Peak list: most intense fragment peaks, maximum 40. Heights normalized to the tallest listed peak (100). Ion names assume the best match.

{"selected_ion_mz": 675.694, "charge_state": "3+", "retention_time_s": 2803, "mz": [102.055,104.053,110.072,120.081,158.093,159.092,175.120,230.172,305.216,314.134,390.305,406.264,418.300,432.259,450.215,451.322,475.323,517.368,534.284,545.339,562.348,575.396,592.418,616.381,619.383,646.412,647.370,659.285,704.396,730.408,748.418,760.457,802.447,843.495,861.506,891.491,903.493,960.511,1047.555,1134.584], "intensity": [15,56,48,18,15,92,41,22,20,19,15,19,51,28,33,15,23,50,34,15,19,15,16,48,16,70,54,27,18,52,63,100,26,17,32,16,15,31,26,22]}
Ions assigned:
m/z 175.120: y1
m/z 432.259: y4
m/z 545.339: y5
m/z 616.381: y6
m/z 802.447: y8
m/z 903.493: y9
m/z 960.511: y10
m/z 1047.555: y11
m/z 1134.584: y12
m/z 418.300: b1
m/z 517.368: b2
m/z 646.412: b3
m/z 760.457: b4
m/z 891.491: b5
m/z 158.093: y1-17
m/z 390.305: a1
m/z 102.055: imm. E
m/z 104.053: imm. M
m/z 305.216: whole tag
Ranked matches:
1. [TMTpro]-LVENMSSGTADALGLSR - firm, 99%
Modified residues: a TMTpro tag on the N-terminus
Formula: C78[13C]7H146N22[15N]2O30S
Precursor neutral mass: 2024.060 Da
Order taken from the database: A10-D11, G14-S16

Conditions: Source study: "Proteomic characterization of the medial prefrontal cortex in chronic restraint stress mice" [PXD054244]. This one is from Mus musculus. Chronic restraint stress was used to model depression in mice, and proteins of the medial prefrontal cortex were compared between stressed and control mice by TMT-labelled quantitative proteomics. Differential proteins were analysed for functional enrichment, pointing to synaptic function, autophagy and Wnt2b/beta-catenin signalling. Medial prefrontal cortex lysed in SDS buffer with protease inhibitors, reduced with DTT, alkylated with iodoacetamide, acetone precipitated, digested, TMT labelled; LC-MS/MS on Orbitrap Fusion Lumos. Sample details: material: medial prefrontal cortex. For digestion, trypsin was used. MS/MS acquired on Orbitrap Fusion Lumos.